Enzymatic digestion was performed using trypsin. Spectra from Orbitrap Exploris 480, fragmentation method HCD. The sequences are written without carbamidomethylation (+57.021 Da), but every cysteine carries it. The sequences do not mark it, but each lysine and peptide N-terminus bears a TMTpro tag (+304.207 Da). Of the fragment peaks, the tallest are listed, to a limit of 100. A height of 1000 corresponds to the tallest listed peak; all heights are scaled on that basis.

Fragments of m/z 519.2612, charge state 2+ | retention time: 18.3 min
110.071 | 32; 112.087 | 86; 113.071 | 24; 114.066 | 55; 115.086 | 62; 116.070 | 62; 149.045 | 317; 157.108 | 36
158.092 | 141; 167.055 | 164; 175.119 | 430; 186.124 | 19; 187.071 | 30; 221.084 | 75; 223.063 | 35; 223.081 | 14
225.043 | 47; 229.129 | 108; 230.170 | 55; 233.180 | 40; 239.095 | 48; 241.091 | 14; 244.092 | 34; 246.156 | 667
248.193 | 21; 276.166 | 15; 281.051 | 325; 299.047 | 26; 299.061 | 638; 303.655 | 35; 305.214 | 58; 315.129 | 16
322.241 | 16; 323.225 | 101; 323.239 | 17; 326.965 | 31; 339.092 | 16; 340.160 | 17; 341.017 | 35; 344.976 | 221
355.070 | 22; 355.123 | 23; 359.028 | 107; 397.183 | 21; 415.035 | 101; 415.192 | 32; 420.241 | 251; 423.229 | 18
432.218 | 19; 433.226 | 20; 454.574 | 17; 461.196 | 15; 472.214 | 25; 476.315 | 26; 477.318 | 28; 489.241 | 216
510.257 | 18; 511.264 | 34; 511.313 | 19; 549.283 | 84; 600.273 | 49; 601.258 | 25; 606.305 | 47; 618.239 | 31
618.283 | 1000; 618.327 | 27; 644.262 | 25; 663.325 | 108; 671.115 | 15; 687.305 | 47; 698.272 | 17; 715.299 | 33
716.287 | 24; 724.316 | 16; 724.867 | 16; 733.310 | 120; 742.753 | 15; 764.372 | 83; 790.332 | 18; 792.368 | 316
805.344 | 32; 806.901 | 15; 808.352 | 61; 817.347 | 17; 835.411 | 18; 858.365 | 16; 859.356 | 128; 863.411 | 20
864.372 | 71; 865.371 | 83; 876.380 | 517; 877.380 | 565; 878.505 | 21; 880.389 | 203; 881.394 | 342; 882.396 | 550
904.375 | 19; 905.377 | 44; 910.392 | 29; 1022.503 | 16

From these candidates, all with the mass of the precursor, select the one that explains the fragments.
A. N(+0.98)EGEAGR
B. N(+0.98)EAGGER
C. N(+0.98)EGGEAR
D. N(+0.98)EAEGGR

Candidate C: N(+0.98)EGGEAR. Matched fragment ions of the b and y series: 8 for A, 6 for B, 11 for C and 6 for D.

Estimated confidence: high, 99%
Marked peaks:
- 112.087: immonium R-NH3
- 157.108: y1-H2O
- 158.092: y1-NH3
- 175.119: y1
- 229.129: y2-NH3
- 244.092: internal EGG
- 246.156: y2
- 305.214: cleaved tag
- 315.129: internal GGEA
- 415.192: y4-NH3
- 420.241: b1
- 432.218: y4
- 472.214: y5-NH3
- 489.241: y5
- 510.257: parent-H2O++
- 549.283: b2
- 600.273: y6-H2O
- 601.258: y6-NH3
- 606.305: b3
- 618.283: y6
- 663.325: b4
- 764.372: a5
- 792.368: b5
- 835.411: a6
- 863.411: b6